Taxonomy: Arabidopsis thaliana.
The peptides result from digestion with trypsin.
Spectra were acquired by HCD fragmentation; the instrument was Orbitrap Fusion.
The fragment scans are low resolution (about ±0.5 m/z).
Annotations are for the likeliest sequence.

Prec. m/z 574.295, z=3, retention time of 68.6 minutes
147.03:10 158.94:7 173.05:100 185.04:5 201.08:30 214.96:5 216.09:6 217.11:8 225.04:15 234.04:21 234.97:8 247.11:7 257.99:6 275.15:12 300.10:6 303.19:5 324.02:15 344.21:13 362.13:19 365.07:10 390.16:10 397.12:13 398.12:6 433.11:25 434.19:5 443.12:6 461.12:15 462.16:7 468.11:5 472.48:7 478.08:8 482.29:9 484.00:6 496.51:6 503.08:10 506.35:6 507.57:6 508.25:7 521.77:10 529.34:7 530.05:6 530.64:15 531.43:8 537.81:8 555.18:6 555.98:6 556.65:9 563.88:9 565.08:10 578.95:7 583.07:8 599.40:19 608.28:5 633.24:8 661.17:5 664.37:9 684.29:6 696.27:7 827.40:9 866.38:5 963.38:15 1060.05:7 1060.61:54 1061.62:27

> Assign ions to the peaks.
y1	147.03
a2	173.05
b2	201.08
y2-18	216.09
y2-17	217.11
y2	234.04
b3	300.10
y3	365.07
y7^2	390.16
y4-17	461.12
y4	478.08
y9^2	482.29
y10-18^2	521.77
b10^2	529.34
y10^2	530.64
b11-18^2	563.88
y11^2	599.40
a6	633.24
b6	661.17
y6	664.37
y8	866.38
y9	963.38
y10	1060.61
y10+i	1061.62

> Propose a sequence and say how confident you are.
1. SLVSHHPPSDSVLMSK: 99%

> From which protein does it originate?
Transcription factor SPATULA (SPT, Q9FUA4), residues 94 to 109; number of other genes with the same peptide: 2.

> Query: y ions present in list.
y1, y2, y3, y4, y6, y7, y8, y9, y10 and y11.